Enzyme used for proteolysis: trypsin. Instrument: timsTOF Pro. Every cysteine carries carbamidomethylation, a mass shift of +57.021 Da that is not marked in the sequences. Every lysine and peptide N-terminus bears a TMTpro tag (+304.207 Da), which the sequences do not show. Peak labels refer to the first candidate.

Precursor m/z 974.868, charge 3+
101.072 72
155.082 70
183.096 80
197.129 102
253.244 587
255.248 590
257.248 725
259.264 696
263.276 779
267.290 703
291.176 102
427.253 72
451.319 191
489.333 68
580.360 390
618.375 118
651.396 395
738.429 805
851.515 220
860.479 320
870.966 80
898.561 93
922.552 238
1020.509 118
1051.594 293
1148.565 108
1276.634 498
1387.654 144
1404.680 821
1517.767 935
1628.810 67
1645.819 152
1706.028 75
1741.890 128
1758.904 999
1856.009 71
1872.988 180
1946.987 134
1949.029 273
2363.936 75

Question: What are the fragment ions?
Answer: 451.319: y1 +K; 580.360: y2 +E; 651.396: y3 +A; 738.429: y4 +S; 851.515: y5 +L; 922.552: y6 +A; 1051.594: y7 +E; 489.333: b2 +AL; 618.375: b3 +E; 860.479: b5 +NQ; 1020.509: b6 +C; 1148.565: b7 +Q; 1276.634: b8 +Q; 1404.680: b9 +Q; 1517.767: b10 +I; 1645.819: b11 +Q; 1758.904: b12 +L; 1387.654: b9-NH3; 1628.810: b11-NH3; 1741.890: b12-NH3; 427.253: LIEA internal; 101.072: imm. Q

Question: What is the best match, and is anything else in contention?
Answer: ALENQCQQQIQLIEALSAEK
ID confidence: secure, 99%

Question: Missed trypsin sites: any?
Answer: No, none.

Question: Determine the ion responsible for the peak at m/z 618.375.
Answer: At m/z 618.375 the ion is b3, which denotes the first 3 residues (ALE), charge 1+.